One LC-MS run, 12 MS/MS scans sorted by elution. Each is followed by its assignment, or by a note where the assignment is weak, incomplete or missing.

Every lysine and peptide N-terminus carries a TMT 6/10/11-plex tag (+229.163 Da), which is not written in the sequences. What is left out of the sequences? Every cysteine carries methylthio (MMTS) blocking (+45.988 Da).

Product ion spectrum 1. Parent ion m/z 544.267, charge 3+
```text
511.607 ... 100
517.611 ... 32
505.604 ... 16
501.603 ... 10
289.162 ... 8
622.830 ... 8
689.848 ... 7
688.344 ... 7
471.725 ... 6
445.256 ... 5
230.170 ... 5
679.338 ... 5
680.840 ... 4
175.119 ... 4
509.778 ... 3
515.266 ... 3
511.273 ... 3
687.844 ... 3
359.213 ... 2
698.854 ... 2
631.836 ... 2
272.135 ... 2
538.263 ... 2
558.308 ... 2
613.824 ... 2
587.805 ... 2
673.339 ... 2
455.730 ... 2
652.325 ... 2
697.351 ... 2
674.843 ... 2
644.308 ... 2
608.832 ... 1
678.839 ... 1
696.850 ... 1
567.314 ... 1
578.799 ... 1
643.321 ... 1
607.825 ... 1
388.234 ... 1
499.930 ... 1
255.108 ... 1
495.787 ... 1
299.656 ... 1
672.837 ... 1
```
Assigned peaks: 175.119: y1 +R, 289.162: y2 +N, 388.234: y4(2+) +KE, 445.256: y5(2+) +N, 509.778: y6(2+) +E, 359.213: b1 +E, 272.135: y2-NH3, 587.805: y8-H3PO4(2+), 515.266: b3-H3PO4, 644.308: b4-H3PO4, 558.308: b6-H3PO4(2+), 622.830: b7-H3PO4(2+), 511.607: precursor-H3PO4(3+), 538.263: precursor-H2O(3+), 230.170: intact tag
Match: ES(ph)SENKENR
Probability correct: 50%
Could also be: ESS(ph)ENKENR (prob. 50%)
Localization is not certain.

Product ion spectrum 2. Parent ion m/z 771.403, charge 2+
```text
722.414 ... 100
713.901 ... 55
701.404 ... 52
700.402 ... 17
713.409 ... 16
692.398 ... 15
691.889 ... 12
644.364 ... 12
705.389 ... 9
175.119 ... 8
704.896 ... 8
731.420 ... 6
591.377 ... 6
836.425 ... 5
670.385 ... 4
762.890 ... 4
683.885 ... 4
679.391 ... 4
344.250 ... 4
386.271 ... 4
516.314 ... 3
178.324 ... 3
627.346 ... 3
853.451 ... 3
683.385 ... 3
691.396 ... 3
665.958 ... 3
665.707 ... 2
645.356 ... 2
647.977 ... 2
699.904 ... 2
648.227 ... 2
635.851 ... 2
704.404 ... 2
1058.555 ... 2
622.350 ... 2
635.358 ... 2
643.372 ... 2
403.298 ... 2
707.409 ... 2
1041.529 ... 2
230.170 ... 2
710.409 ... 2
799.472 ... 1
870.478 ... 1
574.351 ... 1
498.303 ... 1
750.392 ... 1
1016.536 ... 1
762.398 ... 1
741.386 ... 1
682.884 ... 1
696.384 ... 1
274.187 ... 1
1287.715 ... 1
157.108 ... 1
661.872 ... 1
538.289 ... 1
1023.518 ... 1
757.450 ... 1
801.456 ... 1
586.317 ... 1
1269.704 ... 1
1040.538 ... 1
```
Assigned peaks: 175.119: y1 +R, 274.187: y2 +V, 516.314: y4 +EL, 645.356: y5 +E, 801.456: y6 +R, 386.271: b1 +R, 574.351: b3 +ST, 157.108: y1-H2O, 498.303: y4-H2O, 627.346: y5-H2O, 870.478: y7-H3PO4, 1058.555: y9-H3PO4, 643.372: b4-H3PO4, 799.472: b5-H3PO4, 1269.704: b9-H3PO4, 635.358: b9-H3PO4(2+), 722.414: precursor-H3PO4(2+), 762.398: precursor-H2O(2+), 762.890: precursor-NH3(2+), 230.170: intact tag
Match: RSTS(ph)REELVR
Probability correct: 98%

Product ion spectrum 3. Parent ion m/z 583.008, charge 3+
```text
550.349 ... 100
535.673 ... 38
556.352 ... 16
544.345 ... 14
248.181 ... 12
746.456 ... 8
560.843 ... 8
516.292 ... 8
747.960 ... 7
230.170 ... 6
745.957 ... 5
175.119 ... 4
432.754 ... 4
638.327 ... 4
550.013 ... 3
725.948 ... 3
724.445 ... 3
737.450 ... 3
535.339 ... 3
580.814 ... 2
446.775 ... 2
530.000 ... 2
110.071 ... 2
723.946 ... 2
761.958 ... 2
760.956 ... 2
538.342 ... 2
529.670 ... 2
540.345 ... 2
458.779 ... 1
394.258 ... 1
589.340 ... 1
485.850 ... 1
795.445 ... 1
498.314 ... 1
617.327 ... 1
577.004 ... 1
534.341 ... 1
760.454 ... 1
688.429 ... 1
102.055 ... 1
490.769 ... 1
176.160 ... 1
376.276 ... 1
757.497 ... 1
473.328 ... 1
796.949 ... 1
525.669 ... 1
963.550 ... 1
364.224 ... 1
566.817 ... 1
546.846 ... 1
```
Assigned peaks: 175.119: y1 +R, 446.775: y6(2+), 394.258: y5-H2O(2+), 757.497: b3-H3PO4, 688.429: b7-H3PO4(2+), 550.349: precursor-H3PO4(3+), 577.004: precursor-H2O(3+), 230.170: intact tag
Match: KTS(ph)SKSSVR
Probability correct: 45%
Could also be: KT(ph)SSKSSVR (prob. 20%); KTSSKSS(ph)VR (prob. 10%); KTSSKS(ph)SVR (prob. 10%)
Localization is not certain.

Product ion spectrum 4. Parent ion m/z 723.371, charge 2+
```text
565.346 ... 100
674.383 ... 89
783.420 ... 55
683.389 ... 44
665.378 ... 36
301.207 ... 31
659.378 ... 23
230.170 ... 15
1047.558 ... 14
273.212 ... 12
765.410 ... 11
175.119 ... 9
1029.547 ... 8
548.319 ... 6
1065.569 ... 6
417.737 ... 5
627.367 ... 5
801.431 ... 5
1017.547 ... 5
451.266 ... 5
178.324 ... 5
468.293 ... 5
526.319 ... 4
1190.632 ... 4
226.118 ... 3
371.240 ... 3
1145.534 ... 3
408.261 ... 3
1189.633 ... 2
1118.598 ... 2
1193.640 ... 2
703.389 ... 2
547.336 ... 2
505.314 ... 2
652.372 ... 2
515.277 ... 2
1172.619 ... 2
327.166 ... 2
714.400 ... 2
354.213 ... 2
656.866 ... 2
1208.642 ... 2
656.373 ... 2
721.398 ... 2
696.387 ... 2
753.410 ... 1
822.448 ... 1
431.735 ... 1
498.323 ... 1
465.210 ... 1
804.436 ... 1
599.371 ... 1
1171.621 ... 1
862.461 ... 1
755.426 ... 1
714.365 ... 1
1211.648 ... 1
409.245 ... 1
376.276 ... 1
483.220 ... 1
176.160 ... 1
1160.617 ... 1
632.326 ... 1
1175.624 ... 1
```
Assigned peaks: 175.119: y1 +R, 371.240: y3 +PV, 468.293: y4 +P, 565.346: y5 +P, 1145.534: y10, 301.207: b1 +A, 526.319: b3 +PQ, 627.367: b4 +T, 714.400: b5 +S, 354.213: y3-NH3, 451.266: y4-NH3, 548.319: y5-NH3, 721.398: y7-H3PO4, 822.448: y8-H3PO4, 1047.558: y10-H3PO4, 696.387: b5-H2O, 783.420: b6-H3PO4, 273.212: a1, 498.323: a3, 599.371: a4, 674.383: precursor-H3PO4(2+), 714.365: precursor-H2O(2+), 226.118: PQ internal, 327.166: PQT internal, 230.170: intact tag
Match: APQTSS(ph)PPPVR
Probability correct: 90%
Could also be: APQTS(ph)SPPPVR (prob. 10%)
Localization is not certain.

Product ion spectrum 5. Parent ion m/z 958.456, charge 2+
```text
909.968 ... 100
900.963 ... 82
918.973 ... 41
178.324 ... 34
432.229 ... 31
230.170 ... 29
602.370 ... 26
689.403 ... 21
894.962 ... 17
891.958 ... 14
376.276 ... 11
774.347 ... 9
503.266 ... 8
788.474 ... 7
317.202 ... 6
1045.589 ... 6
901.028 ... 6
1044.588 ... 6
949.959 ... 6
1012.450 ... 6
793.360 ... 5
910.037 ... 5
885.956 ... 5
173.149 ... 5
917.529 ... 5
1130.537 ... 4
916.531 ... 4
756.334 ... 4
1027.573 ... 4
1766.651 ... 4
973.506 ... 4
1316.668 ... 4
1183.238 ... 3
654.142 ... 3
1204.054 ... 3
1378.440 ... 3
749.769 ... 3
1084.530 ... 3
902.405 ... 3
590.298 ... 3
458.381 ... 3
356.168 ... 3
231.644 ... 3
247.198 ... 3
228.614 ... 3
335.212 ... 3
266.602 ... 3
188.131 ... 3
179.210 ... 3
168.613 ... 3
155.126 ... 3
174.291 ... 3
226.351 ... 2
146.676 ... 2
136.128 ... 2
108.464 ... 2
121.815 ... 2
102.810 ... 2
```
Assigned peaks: 376.276: y1 +K, 602.370: y3 +PE, 689.403: y4 +S, 788.474: y5 +V, 916.531: y7 +GA, 1044.588: y8 +Q, 317.202: b1 +S, 432.229: b2 +D, 503.266: b3 +A, 590.298: b4 +S, 774.347: b6-H3PO4, 902.405: b7-H3PO4, 230.170: intact tag, 917.529: y7 M+1, 1045.589: y8 M+1
Match: SDASS(ph)DQGAVSPEK
Probability correct: 95%

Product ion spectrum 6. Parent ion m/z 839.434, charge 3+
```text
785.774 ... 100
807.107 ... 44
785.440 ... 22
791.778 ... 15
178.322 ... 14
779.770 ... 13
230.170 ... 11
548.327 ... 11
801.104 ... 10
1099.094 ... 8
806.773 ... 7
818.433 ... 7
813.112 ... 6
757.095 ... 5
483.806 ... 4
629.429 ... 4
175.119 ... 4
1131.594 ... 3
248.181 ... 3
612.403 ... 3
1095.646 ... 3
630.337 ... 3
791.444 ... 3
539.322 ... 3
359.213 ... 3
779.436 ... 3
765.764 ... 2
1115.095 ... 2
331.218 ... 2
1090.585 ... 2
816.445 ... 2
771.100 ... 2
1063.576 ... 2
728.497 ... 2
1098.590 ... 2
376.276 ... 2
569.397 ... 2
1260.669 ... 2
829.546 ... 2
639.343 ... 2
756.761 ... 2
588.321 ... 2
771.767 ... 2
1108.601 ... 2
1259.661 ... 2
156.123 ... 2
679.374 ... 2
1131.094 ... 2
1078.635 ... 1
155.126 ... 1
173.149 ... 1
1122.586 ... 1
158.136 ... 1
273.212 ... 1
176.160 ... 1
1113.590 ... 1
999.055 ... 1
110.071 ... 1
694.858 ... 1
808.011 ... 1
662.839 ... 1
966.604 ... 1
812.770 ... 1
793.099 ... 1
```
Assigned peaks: 175.119: y1 +R, 629.429: y3 +PK, 728.497: y4 +V, 829.546: y5 +T, 966.604: y6 +H, 483.806: y6(2+), 1095.646: y7 +E, 548.327: y7(2+), 679.374: y9(2+) +FD, 359.213: b1 +E, 612.403: y3-NH3, 539.322: y7-H2O(2+), 331.218: a1, 806.773: precursor-H3PO4(3+), 110.071: immonium H, 230.170: intact tag
Match: EM(ox)EKS(ph)FDEHTVPKR
Probability correct: 90%

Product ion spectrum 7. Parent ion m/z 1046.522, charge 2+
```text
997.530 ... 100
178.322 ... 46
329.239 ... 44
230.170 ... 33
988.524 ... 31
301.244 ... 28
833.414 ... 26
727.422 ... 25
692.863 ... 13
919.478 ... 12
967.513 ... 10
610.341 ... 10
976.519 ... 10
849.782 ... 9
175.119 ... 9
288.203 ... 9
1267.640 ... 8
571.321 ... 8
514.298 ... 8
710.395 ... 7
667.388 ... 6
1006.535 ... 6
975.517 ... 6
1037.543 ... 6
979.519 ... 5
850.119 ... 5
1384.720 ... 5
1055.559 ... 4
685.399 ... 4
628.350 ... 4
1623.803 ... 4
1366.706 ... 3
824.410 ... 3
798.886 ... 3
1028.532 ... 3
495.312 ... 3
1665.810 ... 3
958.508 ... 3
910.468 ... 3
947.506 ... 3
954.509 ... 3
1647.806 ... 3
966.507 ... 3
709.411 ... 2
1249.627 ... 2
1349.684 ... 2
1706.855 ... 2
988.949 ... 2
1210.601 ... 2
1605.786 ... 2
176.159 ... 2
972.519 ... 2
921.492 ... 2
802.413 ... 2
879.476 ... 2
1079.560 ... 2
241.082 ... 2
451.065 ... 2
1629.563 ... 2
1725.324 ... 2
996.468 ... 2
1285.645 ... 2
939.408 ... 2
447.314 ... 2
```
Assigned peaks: 175.119: y1 +R, 288.203: y2 +L, 514.298: y4 +PE, 727.422: y6 +GR, 329.239: b1 +V, 628.350: b4 +PSD, 802.413: b6 +SS, 972.519: b8 +LG, 709.411: y6-H2O, 710.395: y6-NH3, 921.492: y8-H2O, 1079.560: y10-H3PO4, 1366.706: y13-H3PO4, 1665.810: y16-H3PO4, 833.414: y16-H3PO4(2+), 495.312: b3-H2O, 610.341: b4-H2O, 954.509: b8-H2O, 1055.559: b9-H3PO4, 1267.640: b11-H3PO4, 1706.855: b15-H3PO4, 910.468: b16-H3PO4(2+), 301.244: a1, 997.530: precursor-H3PO4(2+), 230.170: intact tag
Match: VPSDSSLGT(ph)PDGRPELR
Probability correct: 95%

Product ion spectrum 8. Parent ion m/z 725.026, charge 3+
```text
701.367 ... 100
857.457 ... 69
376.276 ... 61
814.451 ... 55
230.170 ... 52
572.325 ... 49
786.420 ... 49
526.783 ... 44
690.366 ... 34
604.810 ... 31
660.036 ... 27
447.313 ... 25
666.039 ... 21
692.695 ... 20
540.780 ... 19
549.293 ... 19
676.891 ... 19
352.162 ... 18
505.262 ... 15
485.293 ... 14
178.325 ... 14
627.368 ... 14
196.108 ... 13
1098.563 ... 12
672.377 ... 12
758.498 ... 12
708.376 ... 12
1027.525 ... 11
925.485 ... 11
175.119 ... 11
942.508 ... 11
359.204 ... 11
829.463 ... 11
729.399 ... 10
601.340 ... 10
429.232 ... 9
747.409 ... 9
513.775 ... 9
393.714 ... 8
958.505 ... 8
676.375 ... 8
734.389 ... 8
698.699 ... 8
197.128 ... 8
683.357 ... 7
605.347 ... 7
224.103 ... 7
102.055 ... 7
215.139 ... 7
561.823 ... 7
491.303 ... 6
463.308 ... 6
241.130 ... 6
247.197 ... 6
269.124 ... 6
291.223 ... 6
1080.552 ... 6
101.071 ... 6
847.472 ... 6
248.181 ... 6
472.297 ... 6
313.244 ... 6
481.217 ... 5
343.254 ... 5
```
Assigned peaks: 376.276: y1 +K, 343.254: b1 +L, 472.297: b2 +E, 601.340: b3 +E, 672.377: b4 +A, 729.399: b5 +G, 786.420: b6 +G, 857.457: b7 +A, 958.505: b8 +T, 1027.525: b9-H3PO4, 1098.563: b10-H3PO4, 829.463: a7, 101.071: immonium Q, 102.055: immonium E, 230.170: intact tag
Match: LEEAGGATS(ph)AQVEMNK
Probability correct: 98%

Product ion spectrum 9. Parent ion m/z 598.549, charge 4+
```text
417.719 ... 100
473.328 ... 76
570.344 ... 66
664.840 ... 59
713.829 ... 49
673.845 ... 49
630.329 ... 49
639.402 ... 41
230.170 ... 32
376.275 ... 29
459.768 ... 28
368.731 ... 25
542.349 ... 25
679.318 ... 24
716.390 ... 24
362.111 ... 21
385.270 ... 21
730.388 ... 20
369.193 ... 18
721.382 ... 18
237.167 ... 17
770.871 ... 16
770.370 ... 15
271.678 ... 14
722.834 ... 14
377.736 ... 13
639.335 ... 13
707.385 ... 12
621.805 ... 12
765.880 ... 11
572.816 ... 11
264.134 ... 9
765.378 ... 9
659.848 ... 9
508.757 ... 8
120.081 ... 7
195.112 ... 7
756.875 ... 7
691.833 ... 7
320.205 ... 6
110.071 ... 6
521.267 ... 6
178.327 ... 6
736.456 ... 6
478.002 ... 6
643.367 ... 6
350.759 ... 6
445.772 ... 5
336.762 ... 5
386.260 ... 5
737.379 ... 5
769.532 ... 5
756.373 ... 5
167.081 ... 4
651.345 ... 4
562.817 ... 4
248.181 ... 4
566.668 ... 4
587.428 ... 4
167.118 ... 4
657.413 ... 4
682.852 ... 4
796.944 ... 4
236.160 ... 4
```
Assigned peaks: 376.275: y1 +K, 473.328: y2 +P, 237.167: y2(2+), 737.379: y4 +PS(ph), 369.193: y4(2+), 417.719: y5(2+) +P, 587.428: b1 +K, 350.759: b2(2+) +L, 508.757: b4(2+) +S(ph)C, 621.805: b6(2+) +PE, 679.318: b7(2+) +D, 722.834: b8(2+) +S, 542.349: y3-H3PO4, 271.678: y3-H3PO4(2+), 639.402: y4-H3PO4, 320.205: y4-H3PO4(2+), 736.456: y5-H3PO4, 368.731: y5-H3PO4(2+), 769.532: b3-H3PO4, 385.270: b3-H3PO4(2+), 459.768: b4-H3PO4(2+), 572.816: b6-H3PO4(2+), 630.329: b7-H3PO4(2+), 673.845: b8-H3PO4(2+), 713.829: b8-H2O(2+), 730.388: b9-H3PO4(2+), 770.370: b9-H2O(2+), 167.118: PP-CO internal, 195.112: PP internal, 362.111: PPS(ph) internal, 230.170: intact tag, 770.871: b9-H2O(2+) M+1
Match: KLS(ph)CPEDSLPPS(ph)PK
Probability correct: 99%

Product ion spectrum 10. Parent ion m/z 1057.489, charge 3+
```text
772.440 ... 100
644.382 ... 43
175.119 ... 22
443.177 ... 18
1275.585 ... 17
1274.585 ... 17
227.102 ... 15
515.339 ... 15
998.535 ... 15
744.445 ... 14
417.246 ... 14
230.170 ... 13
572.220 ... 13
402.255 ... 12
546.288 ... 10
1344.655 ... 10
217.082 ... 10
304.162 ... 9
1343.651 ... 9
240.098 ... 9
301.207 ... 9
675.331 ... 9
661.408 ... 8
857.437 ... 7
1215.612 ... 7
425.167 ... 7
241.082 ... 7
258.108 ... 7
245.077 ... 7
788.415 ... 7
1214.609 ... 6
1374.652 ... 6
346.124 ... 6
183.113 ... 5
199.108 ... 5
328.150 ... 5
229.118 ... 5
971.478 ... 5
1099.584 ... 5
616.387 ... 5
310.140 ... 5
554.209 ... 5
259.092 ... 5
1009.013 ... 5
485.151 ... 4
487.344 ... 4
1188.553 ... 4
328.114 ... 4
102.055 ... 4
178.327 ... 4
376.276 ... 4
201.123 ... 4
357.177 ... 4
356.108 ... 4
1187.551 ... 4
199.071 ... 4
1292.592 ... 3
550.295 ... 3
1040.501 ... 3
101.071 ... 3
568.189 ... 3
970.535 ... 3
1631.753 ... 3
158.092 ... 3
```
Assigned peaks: 175.119: y1 +R, 304.162: y2 +E, 417.246: y3 +L, 546.288: y4 +E, 675.331: y5 +E, 788.415: y6 +I, 301.207: b1 +A, 402.255: b2 +T, 515.339: b3 +L, 644.382: b4 +E, 772.440: b5 +Q, 998.535: b7 +PE, 1099.584: b8 +T, 1214.609: b9 +D, 1343.651: b10 +E, 158.092: y1-NH3, 857.437: y7-H3PO4, 971.478: y8-H3PO4, 1187.551: y10-H3PO4, 1274.585: y11-H3PO4, 487.344: a3, 616.387: a4, 744.445: a5, 970.535: a7, 199.071: TD-H2O internal, 199.108: PE-CO internal, 201.123: EV-CO internal, 217.082: TD internal, 227.102: PE internal, 229.118: EV internal, 240.098: EQ-H2O internal, 241.082: EE-H2O internal, 245.077: DE internal, 258.108: EQ internal, 259.092: EE internal, 310.140: PET-H2O internal, 328.114: ETD-H2O internal, 328.150: PET internal, 346.124: ETD internal, 357.177: VEQ internal, 443.177: PETD internal, 572.220: PETDE internal, 101.071: immonium Q, 102.055: immonium E, 230.170: intact tag, 1188.553: y10-H3PO4 M+1, 1215.612: b9 M+1, 1275.585: y11-H3PO4 M+1, 1344.655: b10 M+1
Match: ATLEQPETDEVEQVSESNS(ph)IEELER
Probability correct: 98%

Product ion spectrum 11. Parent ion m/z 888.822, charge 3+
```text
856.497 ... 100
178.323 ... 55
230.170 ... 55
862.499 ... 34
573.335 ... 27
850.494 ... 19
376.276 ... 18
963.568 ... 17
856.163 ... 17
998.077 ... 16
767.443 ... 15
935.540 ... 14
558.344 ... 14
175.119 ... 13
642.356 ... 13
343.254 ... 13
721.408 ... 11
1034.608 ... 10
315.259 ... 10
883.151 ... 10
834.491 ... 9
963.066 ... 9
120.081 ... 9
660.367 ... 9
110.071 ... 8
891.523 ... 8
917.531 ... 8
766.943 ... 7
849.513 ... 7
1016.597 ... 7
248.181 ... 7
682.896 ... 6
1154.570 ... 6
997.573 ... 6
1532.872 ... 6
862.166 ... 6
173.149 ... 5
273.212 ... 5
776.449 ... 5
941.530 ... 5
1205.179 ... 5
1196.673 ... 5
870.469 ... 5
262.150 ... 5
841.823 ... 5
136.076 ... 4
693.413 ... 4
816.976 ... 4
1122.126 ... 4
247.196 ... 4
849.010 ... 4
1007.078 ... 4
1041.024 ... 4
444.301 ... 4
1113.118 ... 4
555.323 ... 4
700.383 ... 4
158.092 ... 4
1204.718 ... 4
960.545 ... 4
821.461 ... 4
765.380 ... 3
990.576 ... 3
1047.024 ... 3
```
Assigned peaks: 175.119: y1 +R, 262.150: y2 +S, 573.335: y5 +PTL, 343.254: b1 +I, 444.301: b2 +T, 558.344: b3 +N, 721.408: b4 +Y, 834.491: b5 +L, 935.540: b6 +T, 1034.608: b7 +V, 849.010: b11(2+), 963.066: b13(2+) +LD, 158.092: y1-NH3, 555.323: y5-H2O, 642.356: y6-H3PO4, 870.469: y8-H3PO4, 682.896: y10-H3PO4(2+), 1532.872: y12-H3PO4, 766.943: y12-H3PO4(2+), 917.531: b6-H2O, 1016.597: b7-H2O, 997.573: b14-H3PO4(2+), 315.259: a1, 693.413: a4, 856.163: precursor-H3PO4(3+), 883.151: precursor-NH3(3+), 891.523: PAHKLD internal, 110.071: immonium H, 136.076: immonium Y, 230.170: intact tag, 849.513: b11(2+) M+1, 963.568: b13(2+) M+1
Match: ITNYLTVPAHKLDS(ph)PTLSR
Probability correct: 99%

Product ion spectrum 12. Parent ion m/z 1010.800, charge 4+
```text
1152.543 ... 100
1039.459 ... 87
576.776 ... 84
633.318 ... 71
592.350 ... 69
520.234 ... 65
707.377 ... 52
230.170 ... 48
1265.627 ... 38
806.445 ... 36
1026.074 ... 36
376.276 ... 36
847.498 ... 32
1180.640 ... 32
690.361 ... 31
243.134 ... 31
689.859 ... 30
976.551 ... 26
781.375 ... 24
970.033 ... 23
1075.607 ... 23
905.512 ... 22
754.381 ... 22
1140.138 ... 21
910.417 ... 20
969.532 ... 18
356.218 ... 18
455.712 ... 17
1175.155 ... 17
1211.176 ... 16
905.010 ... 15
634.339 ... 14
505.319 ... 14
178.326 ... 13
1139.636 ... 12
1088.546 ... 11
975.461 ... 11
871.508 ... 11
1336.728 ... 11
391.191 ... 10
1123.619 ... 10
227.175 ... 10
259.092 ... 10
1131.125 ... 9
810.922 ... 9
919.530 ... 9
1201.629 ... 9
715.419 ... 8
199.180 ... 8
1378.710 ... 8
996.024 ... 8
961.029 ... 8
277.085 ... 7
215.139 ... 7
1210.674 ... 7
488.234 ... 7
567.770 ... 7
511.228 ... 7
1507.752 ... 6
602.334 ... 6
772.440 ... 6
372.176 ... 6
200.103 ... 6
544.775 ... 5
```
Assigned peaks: 376.276: y1 +K, 505.319: y2 +E, 592.350: y3 +S, 707.377: y4 +D, 806.445: y5 +V, 919.530: y6 +L, 976.551: y7 +G, 1123.619: y8 +F, 1180.640: y9 +G, 1336.728: y11 +GV, 847.498: y12(2+) +K, 905.010: y13(2+) +D, 969.532: y14(2+) +E, 1026.074: y15(2+) +L, 1075.607: y16(2+) +V, 1139.636: y17(2+) +Q, 1175.155: y18(2+) +A, 1210.674: y19(2+) +A, 634.339: b3 +QFE, 781.375: b4 +M(ox), 910.417: b5 +E, 1039.459: b6 +E, 1152.543: b7 +L, 1265.627: b8 +I, 1378.710: b9 +L, 1507.752: b10 +E, 1131.125: y17-NH3(2+), 975.461: b6-CH4SO, 1088.546: b7-CH4SO, 1201.629: b8-CH4SO, 199.180: LI-CO internal, 200.103: AQ internal, 215.139: EL-CO internal, 227.175: LI internal, 243.134: EL internal, 259.092: EE internal, 277.085: EM(ox) internal, 356.218: ELI internal, 372.176: EEL internal, 602.334: EDK internal, 715.419: LEDK internal, 230.170: intact tag, 905.512: y13(2+) M+1, 970.033: y14(2+) M+1, 1140.138: y17(2+) M+1, 1211.176: y19(2+) M+1
Match: QFEM(ox)EELILELAAQVLEDKGVGFGLVDSEK
Probability correct: 99%

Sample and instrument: In terms of species, the sample is from Mus musculus. Experimental condition: strain: C57BL/6J; material: quadriceps muscle; extract: TiO2 phosphopeptide enrichment (acetyl-lysine flow-through); sex: male; mixed groups: young, aged, aged + Corylin, pooled reference. Proteolysis: trypsin. These spectra were measured on Orbitrap Fusion Lumos.